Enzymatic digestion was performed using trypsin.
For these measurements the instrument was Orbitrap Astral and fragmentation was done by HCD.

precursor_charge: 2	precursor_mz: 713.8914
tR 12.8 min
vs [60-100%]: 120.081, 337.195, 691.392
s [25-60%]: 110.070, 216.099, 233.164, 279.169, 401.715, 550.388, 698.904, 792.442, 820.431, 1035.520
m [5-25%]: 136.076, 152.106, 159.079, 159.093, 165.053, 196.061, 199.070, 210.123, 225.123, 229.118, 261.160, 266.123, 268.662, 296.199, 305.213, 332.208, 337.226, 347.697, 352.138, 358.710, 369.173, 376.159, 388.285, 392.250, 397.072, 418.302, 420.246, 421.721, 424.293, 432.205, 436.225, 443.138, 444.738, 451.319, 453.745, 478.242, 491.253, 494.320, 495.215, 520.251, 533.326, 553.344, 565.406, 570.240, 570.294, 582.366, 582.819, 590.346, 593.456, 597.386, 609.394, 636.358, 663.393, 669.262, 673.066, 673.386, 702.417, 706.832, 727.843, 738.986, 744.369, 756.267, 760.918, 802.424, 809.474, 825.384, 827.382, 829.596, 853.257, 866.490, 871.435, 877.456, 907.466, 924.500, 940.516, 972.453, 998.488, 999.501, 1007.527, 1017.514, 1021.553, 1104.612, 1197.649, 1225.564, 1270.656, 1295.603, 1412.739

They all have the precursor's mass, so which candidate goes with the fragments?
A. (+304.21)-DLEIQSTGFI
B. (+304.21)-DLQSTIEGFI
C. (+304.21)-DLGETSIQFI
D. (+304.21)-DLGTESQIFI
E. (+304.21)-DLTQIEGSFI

Answer: D
Matched fragment ions of the b and y series: 4 for A, 4 for B, 7 for C, 10 for D and 4 for E.

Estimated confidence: very strong, 99%
Marked peaks:
- F immonium, 120.081
- b4, 691.392
- b5, 820.431
- b7, 1035.520
- y2, 279.169
- a5, 792.442
- b2, 533.326
- a4, 663.393
- b3, 590.346
- y9, 1007.527
- b4-H2O, 673.386
- b1, 420.246
- y2-H2O, 261.160
- b7-H2O, 1017.514
- y3, 392.250
- b5-H2O, 802.424
- b6, 907.466
- whole tag, 305.213